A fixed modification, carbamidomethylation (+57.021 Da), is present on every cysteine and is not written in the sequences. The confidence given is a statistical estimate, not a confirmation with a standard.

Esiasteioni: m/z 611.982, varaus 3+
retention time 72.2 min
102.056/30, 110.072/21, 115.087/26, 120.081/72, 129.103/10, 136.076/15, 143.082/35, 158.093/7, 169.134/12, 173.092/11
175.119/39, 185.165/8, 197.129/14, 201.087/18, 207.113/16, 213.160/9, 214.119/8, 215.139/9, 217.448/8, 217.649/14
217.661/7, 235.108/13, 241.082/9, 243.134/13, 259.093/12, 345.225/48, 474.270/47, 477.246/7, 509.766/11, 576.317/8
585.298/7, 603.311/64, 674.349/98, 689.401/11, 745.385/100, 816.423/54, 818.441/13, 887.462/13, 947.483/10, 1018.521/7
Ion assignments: y1 = 175.12; y3 = 345.23; y4 = 474.27; y5 = 603.31; y6 = 674.35; y7 = 745.39; y8 = 816.42; y9 = 887.46; b2 = 235.11; b3 = 477.25; b4 = 576.32; b5 = 689.40; b6 = 818.44; b7 = 947.48; b8 = 1018.52; b8++ = 509.77; y1-NH3 = 158.09; y5-H2O = 585.30; a2 = 207.11; int. AA-CO = 115.09; int. AA = 143.08; int. EA-CO = 173.09; int. VL-CO = 185.17; int. EA = 201.09; int. VL = 213.16; int. AAA = 214.12; int. LE-CO = 215.14; int. EE-H2O = 241.08; int. LE = 243.13; int. EE = 259.09; imm(E) = 102.06; imm(F) = 120.08
Sequence: FSK(gg)VLEEAAAAEEGLR - 0.99
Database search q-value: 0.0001
From protein: Death-associated protein kinase 3 (DAPK3, O43293)
Residues: 325-340
Organism: Homo sapiens

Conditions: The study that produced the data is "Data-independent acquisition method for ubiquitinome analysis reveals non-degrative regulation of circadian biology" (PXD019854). Sample origin: Homo sapiens. Sample conditions: strain: U2OS; material: cells; treatment: MG132 (proteasome inhibitor); dose: 10 µM; time: 4 h; medium: DMEM with 10% fetal bovine serum; extract: diGly (K-ε-GG) antibody enrichment; fraction: pool P1. The digestion used trypsin. MS/MS on Q Exactive, fragmentation by HCD.